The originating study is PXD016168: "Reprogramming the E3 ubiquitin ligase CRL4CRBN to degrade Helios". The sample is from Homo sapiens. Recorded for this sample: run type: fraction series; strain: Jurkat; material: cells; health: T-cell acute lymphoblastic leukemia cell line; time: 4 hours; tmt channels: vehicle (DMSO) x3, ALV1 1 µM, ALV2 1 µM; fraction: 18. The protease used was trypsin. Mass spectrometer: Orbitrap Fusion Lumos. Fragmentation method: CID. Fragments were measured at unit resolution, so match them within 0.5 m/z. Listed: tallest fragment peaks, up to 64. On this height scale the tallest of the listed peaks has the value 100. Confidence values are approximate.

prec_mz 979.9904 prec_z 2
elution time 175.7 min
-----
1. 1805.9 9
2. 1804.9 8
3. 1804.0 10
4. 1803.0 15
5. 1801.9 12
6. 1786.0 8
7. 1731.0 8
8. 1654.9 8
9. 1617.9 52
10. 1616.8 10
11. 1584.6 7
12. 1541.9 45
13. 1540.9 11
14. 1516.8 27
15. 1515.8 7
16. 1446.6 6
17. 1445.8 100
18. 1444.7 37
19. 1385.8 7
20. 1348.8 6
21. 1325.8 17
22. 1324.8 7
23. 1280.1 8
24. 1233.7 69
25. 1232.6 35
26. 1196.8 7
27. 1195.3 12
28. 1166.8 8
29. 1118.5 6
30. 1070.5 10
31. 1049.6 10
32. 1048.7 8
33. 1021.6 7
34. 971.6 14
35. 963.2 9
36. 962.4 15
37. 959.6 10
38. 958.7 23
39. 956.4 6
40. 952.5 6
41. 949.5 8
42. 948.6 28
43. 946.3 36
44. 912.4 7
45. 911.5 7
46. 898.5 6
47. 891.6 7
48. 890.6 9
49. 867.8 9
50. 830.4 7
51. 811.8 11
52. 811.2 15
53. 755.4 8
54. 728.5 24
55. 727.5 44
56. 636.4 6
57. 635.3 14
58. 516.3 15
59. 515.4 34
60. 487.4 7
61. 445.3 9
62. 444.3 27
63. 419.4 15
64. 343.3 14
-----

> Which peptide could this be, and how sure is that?
[+229.1629]-LTAPDYSAFETDIMR
Match probability: 0.99

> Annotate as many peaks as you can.
y3+ (419.4), y5+ (635.3), y7+ (911.5), y10+ (1232.6), y12+ (1444.7), y13+ (1515.8), y14+ (1616.8), b1+ (343.3), b2+ (444.3), b3+ (515.4), b5+ (727.5), b6+ (890.6), b8+ (1048.7), b10+ (1324.8), b12+ (1540.9), a3+ (487.4), b2+ isotope (445.3), y5+ isotope (636.4), b5+ isotope (728.5)